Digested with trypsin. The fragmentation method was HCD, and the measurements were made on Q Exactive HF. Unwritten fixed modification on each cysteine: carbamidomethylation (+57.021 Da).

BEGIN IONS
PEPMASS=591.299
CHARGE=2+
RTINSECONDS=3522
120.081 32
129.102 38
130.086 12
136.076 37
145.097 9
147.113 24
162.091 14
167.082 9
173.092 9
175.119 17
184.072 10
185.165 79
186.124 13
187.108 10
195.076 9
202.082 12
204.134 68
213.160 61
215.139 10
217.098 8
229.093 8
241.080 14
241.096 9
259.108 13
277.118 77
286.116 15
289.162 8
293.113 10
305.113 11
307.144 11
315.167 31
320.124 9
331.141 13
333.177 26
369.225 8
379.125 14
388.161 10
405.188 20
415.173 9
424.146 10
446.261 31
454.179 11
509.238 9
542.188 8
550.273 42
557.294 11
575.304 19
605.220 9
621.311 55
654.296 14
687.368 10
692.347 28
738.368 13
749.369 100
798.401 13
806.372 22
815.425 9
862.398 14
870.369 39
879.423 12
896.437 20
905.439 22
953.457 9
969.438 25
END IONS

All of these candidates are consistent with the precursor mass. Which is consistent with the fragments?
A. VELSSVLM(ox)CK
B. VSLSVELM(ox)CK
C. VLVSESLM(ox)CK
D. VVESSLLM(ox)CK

Candidate C.

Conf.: 99%
Peak identities: a2 (185.165) | b2 (213.160) | y7 (870.369) | y1-H2O (129.102) | y8 (969.438) | y1 (147.113) | y7-CH4SO (806.372) | y8-CH4SO (905.439) | y5 (654.296) | y1-NH3 (130.086) | y2 (307.144) | y3 (454.179)